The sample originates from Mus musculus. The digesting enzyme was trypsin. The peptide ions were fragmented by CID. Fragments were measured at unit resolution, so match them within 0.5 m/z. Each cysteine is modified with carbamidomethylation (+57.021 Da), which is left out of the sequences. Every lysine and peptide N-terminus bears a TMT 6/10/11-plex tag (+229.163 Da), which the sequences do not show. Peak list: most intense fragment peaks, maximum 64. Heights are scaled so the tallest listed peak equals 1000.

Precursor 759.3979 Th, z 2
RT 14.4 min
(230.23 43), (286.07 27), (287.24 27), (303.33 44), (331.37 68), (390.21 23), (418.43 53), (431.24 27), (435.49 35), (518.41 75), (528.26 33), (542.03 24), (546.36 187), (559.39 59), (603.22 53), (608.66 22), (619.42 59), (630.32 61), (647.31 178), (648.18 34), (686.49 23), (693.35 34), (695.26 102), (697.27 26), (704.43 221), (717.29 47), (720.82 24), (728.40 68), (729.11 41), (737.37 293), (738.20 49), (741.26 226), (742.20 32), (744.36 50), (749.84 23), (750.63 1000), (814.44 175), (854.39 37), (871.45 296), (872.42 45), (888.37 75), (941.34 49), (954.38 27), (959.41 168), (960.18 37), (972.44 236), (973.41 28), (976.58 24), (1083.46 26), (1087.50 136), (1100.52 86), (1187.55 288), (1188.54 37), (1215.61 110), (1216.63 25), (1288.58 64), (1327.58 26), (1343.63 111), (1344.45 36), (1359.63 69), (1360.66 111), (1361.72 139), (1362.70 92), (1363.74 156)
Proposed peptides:
1. TSQTGPSAQQQR, probability 99%
Modified residues: only the fixed ones
Mass error: +1.0 ppm
Protein: Calcium-responsive transactivator (Ss18l1, Q8BW22)
Location: 377-388
Order not shown by the fragments: none
Matched peaks:
* 286.07 = y2-NH3
* 390.21 = a2
* 431.24 = y3
* 518.41 = a3
* 528.26 = b3-H2O
* 546.36 = b3
* 559.39 = y4
* 619.42 = a4
* 647.31 = b4
* 648.18 = b4 13C
* 704.43 = b5
* 717.29 = y6
* 750.63 = parent-H2O^2
* 814.44 = y7
* 854.39 = y8-NH3
* 871.45 = y8
* 872.42 = y8 13C
* 888.37 = b7
* 954.38 = y9-H2O
* 959.41 = b8
* 972.44 = y9
* 973.41 = y9 13C
* 1083.46 = y10-NH3
* 1087.50 = b9
* 1100.52 = y10
* 1187.55 = y11
* 1188.54 = y11 13C
* 1215.61 = b10
* 1216.63 = b10 13C
* 1343.63 = b11
* 1344.45 = b11 13C